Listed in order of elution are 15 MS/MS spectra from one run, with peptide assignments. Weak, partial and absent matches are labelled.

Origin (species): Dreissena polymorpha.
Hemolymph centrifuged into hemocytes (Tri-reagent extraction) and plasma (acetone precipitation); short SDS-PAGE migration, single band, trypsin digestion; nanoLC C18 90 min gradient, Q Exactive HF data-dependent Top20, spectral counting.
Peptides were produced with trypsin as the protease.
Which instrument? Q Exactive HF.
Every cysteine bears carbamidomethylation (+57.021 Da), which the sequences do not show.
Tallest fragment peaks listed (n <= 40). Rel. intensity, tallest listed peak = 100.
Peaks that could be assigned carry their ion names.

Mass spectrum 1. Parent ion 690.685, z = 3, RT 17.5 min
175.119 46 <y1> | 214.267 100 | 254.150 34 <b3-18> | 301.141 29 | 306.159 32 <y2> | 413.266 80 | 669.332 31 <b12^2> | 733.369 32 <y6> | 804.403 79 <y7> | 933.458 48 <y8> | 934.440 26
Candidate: GTIEKNQKTHEAQVAEMR
Confidence: good, 90%

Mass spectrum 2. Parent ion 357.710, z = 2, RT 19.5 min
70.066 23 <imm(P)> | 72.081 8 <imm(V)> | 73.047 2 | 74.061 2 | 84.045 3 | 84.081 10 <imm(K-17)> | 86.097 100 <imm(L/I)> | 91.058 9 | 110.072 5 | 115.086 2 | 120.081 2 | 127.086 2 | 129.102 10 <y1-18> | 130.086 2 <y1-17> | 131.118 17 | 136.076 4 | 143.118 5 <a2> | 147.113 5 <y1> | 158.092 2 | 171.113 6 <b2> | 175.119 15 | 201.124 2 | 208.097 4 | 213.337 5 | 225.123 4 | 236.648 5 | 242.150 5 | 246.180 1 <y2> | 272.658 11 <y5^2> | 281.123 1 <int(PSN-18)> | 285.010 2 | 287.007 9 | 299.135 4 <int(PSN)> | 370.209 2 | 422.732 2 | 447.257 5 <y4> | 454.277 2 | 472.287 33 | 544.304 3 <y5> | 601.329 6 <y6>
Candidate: LGPSNVK
Confidence: good, 85%
Lower-ranked matches: anything else (speculative, 15%)

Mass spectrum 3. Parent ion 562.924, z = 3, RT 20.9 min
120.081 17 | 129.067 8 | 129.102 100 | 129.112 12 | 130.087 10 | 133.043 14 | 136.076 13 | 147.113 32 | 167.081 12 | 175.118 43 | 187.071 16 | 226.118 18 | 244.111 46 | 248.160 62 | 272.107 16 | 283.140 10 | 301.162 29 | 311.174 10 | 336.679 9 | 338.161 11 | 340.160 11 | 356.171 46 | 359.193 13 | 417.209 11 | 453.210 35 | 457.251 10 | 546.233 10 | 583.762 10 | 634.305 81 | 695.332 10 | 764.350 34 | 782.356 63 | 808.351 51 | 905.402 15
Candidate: unassigned

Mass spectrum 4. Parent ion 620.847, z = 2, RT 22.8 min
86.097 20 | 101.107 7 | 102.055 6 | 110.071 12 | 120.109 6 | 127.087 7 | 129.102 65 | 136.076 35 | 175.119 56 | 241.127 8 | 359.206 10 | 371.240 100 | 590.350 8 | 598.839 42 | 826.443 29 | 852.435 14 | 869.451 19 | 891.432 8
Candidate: no reliable match

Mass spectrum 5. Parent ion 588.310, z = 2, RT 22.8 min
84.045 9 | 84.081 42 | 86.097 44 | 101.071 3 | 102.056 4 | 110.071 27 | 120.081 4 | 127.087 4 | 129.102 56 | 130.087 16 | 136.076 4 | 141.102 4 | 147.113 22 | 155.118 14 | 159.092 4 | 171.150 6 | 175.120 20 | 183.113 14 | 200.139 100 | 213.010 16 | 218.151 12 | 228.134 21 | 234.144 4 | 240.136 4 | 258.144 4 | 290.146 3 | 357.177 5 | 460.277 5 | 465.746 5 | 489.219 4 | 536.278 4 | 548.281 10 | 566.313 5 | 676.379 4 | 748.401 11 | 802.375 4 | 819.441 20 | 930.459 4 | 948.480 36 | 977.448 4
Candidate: no reliable match

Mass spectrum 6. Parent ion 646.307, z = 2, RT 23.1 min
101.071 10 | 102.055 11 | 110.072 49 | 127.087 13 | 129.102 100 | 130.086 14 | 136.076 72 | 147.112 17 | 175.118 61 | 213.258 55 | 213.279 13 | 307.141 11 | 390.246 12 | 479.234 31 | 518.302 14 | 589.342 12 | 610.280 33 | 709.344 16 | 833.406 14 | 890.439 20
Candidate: no reliable match

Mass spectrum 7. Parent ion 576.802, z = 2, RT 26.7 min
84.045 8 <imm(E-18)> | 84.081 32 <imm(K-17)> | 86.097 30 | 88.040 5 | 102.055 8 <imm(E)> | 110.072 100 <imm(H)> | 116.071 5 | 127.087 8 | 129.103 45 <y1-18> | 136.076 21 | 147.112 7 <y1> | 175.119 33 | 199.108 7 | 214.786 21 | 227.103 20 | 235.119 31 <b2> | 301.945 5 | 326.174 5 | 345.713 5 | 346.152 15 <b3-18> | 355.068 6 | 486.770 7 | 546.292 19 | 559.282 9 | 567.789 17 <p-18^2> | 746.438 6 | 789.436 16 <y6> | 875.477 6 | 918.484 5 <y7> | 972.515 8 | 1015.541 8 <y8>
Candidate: HPEM(ox)PRKNK
Confidence: good, 85%
Lower-ranked matches: anything else (speculative, 15%)

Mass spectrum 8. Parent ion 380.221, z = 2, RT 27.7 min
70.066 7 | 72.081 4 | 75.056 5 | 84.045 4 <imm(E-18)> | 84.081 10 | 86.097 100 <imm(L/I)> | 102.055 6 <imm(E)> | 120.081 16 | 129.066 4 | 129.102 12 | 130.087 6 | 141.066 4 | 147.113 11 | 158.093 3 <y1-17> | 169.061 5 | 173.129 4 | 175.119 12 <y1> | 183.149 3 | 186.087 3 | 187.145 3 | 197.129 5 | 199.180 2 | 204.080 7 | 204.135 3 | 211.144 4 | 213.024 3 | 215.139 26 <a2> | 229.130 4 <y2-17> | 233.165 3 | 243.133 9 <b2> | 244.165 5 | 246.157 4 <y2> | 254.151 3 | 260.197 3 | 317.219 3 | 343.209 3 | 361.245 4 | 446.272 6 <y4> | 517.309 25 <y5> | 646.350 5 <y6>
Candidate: LEASLAR
Confidence: good, 90%

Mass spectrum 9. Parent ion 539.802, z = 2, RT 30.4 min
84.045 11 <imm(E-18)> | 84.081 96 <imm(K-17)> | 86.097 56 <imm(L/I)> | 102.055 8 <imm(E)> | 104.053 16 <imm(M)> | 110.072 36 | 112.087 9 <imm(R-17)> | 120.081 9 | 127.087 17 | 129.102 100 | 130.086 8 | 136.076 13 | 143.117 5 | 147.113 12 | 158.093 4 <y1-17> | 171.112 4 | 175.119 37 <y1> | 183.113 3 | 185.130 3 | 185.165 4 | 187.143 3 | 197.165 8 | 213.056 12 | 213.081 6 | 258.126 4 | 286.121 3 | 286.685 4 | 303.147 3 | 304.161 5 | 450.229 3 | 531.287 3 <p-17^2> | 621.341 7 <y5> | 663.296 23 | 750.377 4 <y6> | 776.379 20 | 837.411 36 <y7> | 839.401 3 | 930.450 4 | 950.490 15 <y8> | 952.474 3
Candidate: KLSETMTLR
Confidence: good, 90%

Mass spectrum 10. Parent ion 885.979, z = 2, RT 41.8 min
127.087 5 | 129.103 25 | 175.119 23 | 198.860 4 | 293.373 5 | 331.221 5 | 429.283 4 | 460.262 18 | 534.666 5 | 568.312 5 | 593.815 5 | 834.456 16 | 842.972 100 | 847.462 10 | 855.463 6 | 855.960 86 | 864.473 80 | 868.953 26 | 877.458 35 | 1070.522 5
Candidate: no confident match

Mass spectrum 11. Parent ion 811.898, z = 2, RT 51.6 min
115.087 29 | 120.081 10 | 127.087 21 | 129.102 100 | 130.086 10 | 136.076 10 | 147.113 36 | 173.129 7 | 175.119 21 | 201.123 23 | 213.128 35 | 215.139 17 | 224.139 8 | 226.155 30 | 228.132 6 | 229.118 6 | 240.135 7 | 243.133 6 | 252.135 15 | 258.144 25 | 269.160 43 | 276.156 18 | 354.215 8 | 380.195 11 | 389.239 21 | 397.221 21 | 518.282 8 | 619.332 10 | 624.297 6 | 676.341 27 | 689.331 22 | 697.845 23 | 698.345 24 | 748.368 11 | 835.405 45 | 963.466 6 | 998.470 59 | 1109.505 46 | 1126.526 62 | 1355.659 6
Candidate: no confident match

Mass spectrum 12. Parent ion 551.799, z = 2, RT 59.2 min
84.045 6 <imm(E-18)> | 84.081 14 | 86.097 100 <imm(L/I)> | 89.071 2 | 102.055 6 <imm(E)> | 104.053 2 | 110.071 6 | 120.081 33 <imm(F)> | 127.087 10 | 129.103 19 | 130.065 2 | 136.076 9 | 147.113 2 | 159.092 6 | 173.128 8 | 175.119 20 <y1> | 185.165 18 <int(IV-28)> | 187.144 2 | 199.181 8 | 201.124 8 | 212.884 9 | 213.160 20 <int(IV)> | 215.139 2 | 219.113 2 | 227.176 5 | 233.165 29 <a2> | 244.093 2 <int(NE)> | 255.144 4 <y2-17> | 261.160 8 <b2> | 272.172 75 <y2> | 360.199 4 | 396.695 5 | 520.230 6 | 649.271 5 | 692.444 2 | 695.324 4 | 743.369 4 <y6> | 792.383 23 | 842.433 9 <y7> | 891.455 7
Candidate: FIVNELDPR
Confidence: tentative, 60%
Lower-ranked matches: anything else (tentative, 40%)

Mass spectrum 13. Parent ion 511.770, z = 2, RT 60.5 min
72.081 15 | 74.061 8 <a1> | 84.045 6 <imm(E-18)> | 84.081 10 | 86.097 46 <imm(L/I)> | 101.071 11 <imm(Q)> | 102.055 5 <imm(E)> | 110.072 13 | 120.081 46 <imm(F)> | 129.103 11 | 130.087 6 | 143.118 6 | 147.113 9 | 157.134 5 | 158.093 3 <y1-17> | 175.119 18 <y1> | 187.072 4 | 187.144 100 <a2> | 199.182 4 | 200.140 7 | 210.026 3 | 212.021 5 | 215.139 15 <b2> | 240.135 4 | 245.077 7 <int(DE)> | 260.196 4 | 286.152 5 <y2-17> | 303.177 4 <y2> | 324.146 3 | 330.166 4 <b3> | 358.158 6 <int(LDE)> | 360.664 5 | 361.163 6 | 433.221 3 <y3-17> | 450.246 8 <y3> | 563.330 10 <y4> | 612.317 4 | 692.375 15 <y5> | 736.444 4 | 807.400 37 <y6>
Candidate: TLDELFQR isolated at M+1
Confidence: good, 90%

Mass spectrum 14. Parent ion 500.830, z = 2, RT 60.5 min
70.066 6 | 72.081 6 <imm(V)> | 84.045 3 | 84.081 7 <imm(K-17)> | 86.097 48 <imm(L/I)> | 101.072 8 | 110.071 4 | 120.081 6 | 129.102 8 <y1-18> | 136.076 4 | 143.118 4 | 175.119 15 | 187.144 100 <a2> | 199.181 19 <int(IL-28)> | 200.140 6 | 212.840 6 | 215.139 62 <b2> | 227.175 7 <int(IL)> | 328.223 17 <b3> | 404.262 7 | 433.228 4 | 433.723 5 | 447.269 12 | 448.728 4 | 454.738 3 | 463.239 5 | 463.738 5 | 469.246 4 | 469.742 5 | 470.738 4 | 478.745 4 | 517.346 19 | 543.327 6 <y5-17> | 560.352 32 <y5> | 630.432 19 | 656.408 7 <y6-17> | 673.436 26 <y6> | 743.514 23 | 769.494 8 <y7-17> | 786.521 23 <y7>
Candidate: TILLASRVK
Confidence: tentative, 60%
Lower-ranked matches: anything else (tentative, 40%)

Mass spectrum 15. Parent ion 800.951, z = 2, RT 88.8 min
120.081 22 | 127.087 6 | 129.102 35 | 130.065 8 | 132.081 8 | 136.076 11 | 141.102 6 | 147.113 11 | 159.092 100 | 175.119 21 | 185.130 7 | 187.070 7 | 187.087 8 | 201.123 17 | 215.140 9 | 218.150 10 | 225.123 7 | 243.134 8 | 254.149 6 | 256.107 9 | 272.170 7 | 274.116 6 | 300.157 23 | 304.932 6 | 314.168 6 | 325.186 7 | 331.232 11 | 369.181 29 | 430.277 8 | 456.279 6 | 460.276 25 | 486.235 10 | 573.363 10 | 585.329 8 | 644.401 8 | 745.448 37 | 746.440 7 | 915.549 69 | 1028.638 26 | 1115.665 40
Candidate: no confident match